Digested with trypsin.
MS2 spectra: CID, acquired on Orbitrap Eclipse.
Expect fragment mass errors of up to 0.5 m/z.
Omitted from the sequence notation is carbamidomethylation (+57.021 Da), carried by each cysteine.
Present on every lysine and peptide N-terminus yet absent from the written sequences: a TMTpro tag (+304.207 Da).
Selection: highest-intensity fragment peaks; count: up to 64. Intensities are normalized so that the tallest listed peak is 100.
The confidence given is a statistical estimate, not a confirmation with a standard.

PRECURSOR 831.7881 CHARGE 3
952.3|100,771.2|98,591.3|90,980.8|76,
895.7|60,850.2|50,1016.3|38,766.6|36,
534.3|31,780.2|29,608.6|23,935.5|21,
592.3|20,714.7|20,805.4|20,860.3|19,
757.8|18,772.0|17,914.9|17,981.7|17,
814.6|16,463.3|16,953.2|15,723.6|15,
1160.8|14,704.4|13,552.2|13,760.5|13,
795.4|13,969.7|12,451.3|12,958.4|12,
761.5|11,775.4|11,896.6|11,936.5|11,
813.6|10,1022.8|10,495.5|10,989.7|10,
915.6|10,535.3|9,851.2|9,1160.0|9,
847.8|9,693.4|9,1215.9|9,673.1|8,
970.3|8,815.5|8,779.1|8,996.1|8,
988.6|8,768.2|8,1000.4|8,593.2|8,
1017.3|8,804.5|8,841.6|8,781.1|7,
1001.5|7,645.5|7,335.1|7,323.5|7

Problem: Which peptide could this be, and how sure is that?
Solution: ITAQTAVLIETLCALGAQCR [high, 99%]

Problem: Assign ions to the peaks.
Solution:
952.3	b15++ or y17++
771.2	b12-H2O++
591.3	y5
980.8	b16++
895.7	b14++
1016.3	b17++
534.3	y4
780.2	b12++
935.5	y8
592.3	y5 isotope
714.7	b11-H2O++
860.3	b13++
463.3	y3
723.6	b11++
704.4	y6
775.4	y7
936.5	y8 isotope
989.7	b7
535.3	y4 isotope
1160.0	b19++
1215.9	b9
673.1	b10++
335.1	y2

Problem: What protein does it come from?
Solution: S-adenosylhomocysteine hydrolase-like protein 1 (AHCYL1, O43865), residues 154 to 173.

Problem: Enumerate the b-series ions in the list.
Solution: b7, b9, b10, b11, b12, b13, b14, b16, b17 and b19.